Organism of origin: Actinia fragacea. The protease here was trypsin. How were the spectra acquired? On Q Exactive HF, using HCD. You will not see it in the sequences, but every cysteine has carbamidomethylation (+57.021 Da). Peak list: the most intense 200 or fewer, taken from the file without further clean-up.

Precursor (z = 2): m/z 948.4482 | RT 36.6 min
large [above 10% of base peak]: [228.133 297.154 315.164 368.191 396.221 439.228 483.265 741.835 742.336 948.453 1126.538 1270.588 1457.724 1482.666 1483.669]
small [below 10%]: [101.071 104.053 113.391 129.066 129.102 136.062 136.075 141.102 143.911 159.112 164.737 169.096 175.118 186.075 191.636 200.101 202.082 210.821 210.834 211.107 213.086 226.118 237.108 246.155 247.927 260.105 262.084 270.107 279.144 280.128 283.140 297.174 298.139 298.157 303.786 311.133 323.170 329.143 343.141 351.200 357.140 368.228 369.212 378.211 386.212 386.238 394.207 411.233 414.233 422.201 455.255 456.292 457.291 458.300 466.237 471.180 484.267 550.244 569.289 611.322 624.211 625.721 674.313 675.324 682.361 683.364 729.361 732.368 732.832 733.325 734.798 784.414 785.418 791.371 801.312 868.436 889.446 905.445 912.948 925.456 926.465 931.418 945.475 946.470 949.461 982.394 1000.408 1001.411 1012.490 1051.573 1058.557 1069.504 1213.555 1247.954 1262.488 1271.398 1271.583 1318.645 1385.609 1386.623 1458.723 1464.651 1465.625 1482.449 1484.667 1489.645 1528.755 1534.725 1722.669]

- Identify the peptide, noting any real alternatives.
  LNSVPDGSGGSGWAQPPNR, 0.99

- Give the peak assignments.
  175.118 (y1) | 386.212 (y3) | 483.265 (y4) | 611.322 (y5) | 682.361 (y6) | 868.436 (y7) | 925.456 (y8) | 1012.490 (y9) | 1069.504 (y10) | 1126.538 (y11) | 1213.555 (y12) | 1270.588 (y13) | 1385.609 (y14) | 1482.666 (y15) | 741.835 (y15++) | 791.371 (y16++) | 228.133 (b2) | 315.164 (b3) | 414.233 (b4) | 466.237 (y4-NH3) | 1464.651 (y15-H2O) | 1465.625 (y15-NH3) | 732.832 (y15-H2O++) | 211.107 (b2-NH3) | 297.154 (b3-H2O) | 298.139 (b3-NH3) | 396.221 (b4-H2O) | 386.238 (a4) | 948.453 (p++) | 200.101 (AQ internal) | 202.082 (NS internal) | 213.086 (PD internal) | 226.118 (QP internal) | 270.107 (PDG internal) | 323.170 (QPP internal) | 357.140 (PDGS internal) | 394.207 (AQPP internal) | 471.180 (PDGSGG internal) | 101.071 (immonium Q) | 298.157 (b3-H2O iso1) | 484.267 (y4 iso1) | 683.364 (y6 iso1) | 742.336 (y15++ iso1) | 926.465 (y8 iso1) | 1271.583 (y13 iso1) | 1386.623 (y14 iso1) | 1483.669 (y15 iso1) | 1484.667 (y15 iso2)